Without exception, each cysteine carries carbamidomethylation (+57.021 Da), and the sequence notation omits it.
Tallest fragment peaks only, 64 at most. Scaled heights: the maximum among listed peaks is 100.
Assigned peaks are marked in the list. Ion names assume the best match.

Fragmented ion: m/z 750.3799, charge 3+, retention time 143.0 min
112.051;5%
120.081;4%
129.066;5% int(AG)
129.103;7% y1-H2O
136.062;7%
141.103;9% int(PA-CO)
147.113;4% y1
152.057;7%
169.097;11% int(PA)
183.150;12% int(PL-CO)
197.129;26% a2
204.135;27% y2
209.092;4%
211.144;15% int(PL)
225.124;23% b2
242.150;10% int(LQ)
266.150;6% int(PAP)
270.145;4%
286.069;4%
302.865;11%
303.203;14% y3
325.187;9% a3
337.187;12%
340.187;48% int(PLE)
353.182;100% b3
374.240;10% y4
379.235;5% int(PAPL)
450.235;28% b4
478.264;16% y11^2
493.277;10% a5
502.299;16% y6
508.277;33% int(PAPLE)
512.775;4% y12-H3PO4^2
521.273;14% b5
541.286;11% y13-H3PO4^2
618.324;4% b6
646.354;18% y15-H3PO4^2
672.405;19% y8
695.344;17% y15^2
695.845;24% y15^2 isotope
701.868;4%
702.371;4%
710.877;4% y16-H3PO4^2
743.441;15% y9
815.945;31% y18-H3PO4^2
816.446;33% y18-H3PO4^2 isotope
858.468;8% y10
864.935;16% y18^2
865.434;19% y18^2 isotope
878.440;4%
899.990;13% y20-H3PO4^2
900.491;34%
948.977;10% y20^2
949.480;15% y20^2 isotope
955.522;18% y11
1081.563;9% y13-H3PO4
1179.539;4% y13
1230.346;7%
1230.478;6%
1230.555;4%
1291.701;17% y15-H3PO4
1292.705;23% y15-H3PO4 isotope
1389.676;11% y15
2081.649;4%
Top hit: (-17.03)-QLQPAPLEPLGS(+79.97)PDAGLGAAVGK 99%
Modified residues: cyclisation to pyroglutamate on the N-terminus and phosphorylation on S12
Formula: C97H158N25O34P
Calculated monoisotopic mass: 2248.1141 Da
Error: +1.7 ppm
Explained intensity: 86%
Bonds covered: 16 of 22
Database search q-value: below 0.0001
Protein's organism: Homo sapiens
Precursor neutral mass: 2248.118 Da

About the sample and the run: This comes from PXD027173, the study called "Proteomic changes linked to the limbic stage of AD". The sample analysed here came from Homo sapiens. The enzyme used for digestion was trypsin. MS/MS on Q Exactive HF, fragmentation by HCD.